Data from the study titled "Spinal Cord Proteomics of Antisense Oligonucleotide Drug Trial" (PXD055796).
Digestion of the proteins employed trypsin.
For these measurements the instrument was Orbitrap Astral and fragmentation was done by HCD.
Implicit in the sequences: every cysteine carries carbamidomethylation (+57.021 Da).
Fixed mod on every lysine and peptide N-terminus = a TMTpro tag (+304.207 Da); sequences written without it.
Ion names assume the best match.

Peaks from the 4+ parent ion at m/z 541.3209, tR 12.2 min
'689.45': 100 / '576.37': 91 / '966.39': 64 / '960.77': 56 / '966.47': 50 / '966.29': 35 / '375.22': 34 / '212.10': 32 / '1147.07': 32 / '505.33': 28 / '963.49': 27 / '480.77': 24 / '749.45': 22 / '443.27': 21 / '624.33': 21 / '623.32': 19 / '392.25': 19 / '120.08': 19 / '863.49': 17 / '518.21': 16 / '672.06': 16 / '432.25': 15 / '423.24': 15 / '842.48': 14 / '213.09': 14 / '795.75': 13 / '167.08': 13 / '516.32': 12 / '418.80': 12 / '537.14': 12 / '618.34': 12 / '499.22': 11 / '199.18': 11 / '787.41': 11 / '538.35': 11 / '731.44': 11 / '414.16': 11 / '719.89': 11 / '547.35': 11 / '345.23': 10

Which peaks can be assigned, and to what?
212.10 -> internal PN | 375.22 -> y4++ | 392.25 -> b1 | 423.24 -> y5-H2O++ | 432.25 -> y5++ | 480.77 -> y6++ | 505.33 -> b2 | 538.35 -> y2 | 576.37 -> b3 | 624.33 -> y9++ | 689.45 -> b4 | 731.44 -> y4-H2O | 749.45 -> y4 | 863.49 -> y5

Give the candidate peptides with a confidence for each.
#1 SIALLLTDAPNPNSK - secure

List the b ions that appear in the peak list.
b1, b2, b3 and b4.

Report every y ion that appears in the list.
y2, y4, y5, y6 and y9.

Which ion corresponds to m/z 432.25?
m/z 432.25 is labelled y5++, which refers to the last 5 residues (NPNSK), charge 2+.